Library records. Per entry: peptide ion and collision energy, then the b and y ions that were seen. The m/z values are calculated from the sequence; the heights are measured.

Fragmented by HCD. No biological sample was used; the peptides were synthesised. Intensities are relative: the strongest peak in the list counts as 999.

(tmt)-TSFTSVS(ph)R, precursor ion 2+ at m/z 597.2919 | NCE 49
	175.119	569 <y1>
	331.218	450 <b1>
	418.250	999 <b2>
	565.318	609 <b3>
	666.366	430 <b4>
	753.398	180 <b5>

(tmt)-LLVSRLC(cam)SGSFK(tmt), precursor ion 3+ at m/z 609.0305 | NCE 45
	343.254	839 <b1>
	376.276	559 <y1>
	399.774	90 <b5²⁺>
	456.338	999 <b2>
	523.344	290 <y2>
	536.331	20 <b7²⁺>
	555.407	659 <b3>
	579.847	10 <b8²⁺>
	608.358	20 <b9²⁺>
	610.376	170 <y3>
	635.842	30 <y9²⁺>
	642.439	250 <b4>
	651.874	50 <b10²⁺>
	667.398	300 <y4>
	741.919	70 <y11²⁺>
	754.430	270 <y5>
	914.460	210 <y6>
	1027.544	100 <y7>
	1270.677	10 <y9>
	1302.740	20 <b10>
	1449.809	10 <b11>
	1482.830	20 <y11>

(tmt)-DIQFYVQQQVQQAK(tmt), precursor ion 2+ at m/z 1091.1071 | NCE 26
	345.197	519 <b1>
	376.276	999 <y1>
	447.313	699 <y2>
	458.281	559 <b2>
	575.371	509 <y3>
	586.340	819 <b3>
	703.430	739 <y4>
	733.408	809 <b4>
	802.498	440 <y5>
	862.470	30 <y12²⁺>
	896.472	769 <b5>
	930.557	340 <y6>
	995.540	919 <b6>
	1058.616	500 <y7>
	1123.599	450 <b7>
	1186.674	569 <y8>
	1251.657	190 <b8>
	1285.743	310 <y9>
	1379.716	110 <b9>
	1448.806	140 <y10>
	1478.784	130 <b10>
	1595.874	80 <y11>
	1606.843	50 <b11>
	1723.933	50 <y12>

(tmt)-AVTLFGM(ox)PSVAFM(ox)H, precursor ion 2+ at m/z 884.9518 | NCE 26
	156.077	999 <y1>
	301.207	110 <b1>
	303.112	430 <y2>
	400.276	180 <b2>
	450.181	350 <y3>
	501.323	150 <b3>
	521.218	390 <y4>
	614.407	250 <b4>
	620.286	60 <y5>
	761.476	300 <b5>
	804.371	350 <y7>
	818.497	170 <b6>
	965.533	669 <b7>
	1008.428	50 <y9>
	1149.618	50 <b9>
	1155.496	50 <y10>
	1248.686	240 <b10>
	1319.723	290 <b11>
	1466.792	180 <b12>
	1613.827	110 <b13>

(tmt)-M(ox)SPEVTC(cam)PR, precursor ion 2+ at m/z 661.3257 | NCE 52
	175.119	673 <y1>
	272.172	999 <y2>
	377.206	184 <b1>
	432.202	387 <y3>
	464.238	143 <b2>
	533.250	265 <y4>
	632.318	612 <y5>
	690.333	143 <b4>
	761.361	122 <y6>
	858.414	754 <y7>
	945.446	224 <y8>

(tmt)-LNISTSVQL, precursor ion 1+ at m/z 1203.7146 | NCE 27
	260.160	30 <y2>
	343.254	160 <b1>
	457.297	250 <b2>
	547.309	10 <y5>
	570.381	549 <b3>
	657.413	400 <b4>
	747.425	10 <y7>
	758.461	410 <b5>
	845.493	629 <b6>
	861.468	30 <y8>
	944.561	999 <b7>
	1072.620	759 <b8>

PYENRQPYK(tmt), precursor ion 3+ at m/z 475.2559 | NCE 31
	261.123	50 <b2>
	318.700	30 <y3²⁺>
	330.659	10 <b5²⁺>
	376.276	110 <y1>
	394.688	40 <b6²⁺>
	460.779	20 <y5²⁺>
	517.801	160 <y6²⁺>
	539.339	40 <y2>
	582.322	569 <y7²⁺>
	636.392	90 <y3>
	660.310	20 <b5>
	663.854	999 <y8²⁺>
	764.450	10 <y4>
	788.369	20 <b6>

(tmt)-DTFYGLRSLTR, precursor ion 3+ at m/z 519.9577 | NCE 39
	175.119	929 <y1>
	276.167	100 <y2>
	316.696	40 <y5²⁺>
	345.197	410 <b1>
	373.238	50 <y6²⁺>
	389.251	130 <y3>
	401.748	70 <y7²⁺>
	446.245	929 <b2>
	476.283	569 <y4>
	483.280	90 <y8²⁺>
	541.795	190 <b7²⁺>
	556.814	100 <y9²⁺>
	585.311	300 <b8²⁺>
	593.313	999 <b3>
	607.338	709 <y10²⁺>
	632.384	10 <y5>
	641.853	100 <b9²⁺>
	692.377	140 <b10²⁺>
	756.377	230 <b4>
	802.489	20 <y7>
	813.398	549 <b5>
	926.482	80 <b6>
	965.553	30 <y8>

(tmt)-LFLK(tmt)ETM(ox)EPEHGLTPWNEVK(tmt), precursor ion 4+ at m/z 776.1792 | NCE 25
	343.254	22 <b1>
	376.276	222 <y1>
	452.758	11 <y5²⁺>
	475.344	255 <y2>
	480.836	11 <b4²⁺>
	501.285	932 <y6²⁺>
	545.357	33 <b5²⁺>
	551.808	178 <y7²⁺>
	604.387	155 <y3>
	608.350	22 <y8²⁺>
	610.667	100 <b11³⁺>
	629.674	166 <b12³⁺>
	636.861	22 <y9²⁺>
	667.369	366 <b13³⁺>
	669.399	11 <b7²⁺>
	701.052	999 <b14³⁺>
	705.391	44 <y10²⁺>
	718.430	289 <y4>
	733.403	55 <b15³⁺>
	733.920	78 <b8²⁺>
	795.429	155 <b16³⁺>
	818.438	44 <y12²⁺>
	833.443	144 <b17³⁺>
	833.770	200 <y17³⁺>
	846.968	78 <b10²⁺>
	876.458	222 <b18³⁺>
	904.509	111 <y5>
	909.480	89 <b19³⁺>
	915.497	155 <b11²⁺>
	944.008	33 <b12²⁺>
	1000.550	155 <b13²⁺>
	1001.562	888 <y6>
	1051.074	466 <b14²⁺>
	1102.609	133 <y7>
	1192.640	11 <b16²⁺>
	1215.693	22 <y8>
	1272.715	44 <y9>